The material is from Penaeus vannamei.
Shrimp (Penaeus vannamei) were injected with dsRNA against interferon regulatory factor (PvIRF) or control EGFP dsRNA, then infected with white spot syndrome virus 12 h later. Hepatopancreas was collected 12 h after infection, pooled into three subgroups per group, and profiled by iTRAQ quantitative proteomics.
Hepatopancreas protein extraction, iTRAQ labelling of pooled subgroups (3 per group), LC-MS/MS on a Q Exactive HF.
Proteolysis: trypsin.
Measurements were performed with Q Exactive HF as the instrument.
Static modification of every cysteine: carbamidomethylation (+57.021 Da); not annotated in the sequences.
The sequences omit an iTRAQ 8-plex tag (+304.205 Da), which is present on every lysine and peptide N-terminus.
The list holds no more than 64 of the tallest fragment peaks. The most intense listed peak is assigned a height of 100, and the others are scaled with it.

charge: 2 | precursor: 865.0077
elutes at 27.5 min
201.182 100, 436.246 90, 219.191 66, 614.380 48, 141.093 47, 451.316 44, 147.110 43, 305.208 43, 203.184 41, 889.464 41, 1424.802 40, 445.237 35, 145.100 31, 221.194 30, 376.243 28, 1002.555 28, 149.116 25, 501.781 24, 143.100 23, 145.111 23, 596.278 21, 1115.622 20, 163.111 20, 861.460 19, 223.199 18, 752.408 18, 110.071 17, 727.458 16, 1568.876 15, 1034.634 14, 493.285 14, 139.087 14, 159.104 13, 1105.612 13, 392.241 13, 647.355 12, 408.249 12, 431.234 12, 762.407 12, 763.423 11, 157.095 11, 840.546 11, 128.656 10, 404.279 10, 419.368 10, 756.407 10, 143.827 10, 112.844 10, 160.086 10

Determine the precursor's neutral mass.
Mass (neutral) 1728.001 Da, computed as (m/z − 1.00728) × 2.

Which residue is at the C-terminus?
Lysine, written K.

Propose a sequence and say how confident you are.
STTTGHLIYK, 0.99

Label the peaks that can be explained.
451.316  y1+ +K
614.380  y2+ +Y
727.458  y3+ +I
840.546  y4+ +L
1034.634  y6+ +GH
392.241  b1+ +S
493.285  b2+ +T
752.408  b5+ +TTG
889.464  b6+ +H
445.237  b6++
1002.555  b7+ +L
501.781  b7++
1115.622  b8+ +I
110.071  immonium H

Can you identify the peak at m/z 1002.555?
Ion b7+ is the peak at m/z 1002.555: the first 7 residues (STTTGHL), charge 1+.

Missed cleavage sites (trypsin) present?
No missed cleavages.

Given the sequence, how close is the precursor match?
Expected m/z 865.0088; deviation -1.3 ppm.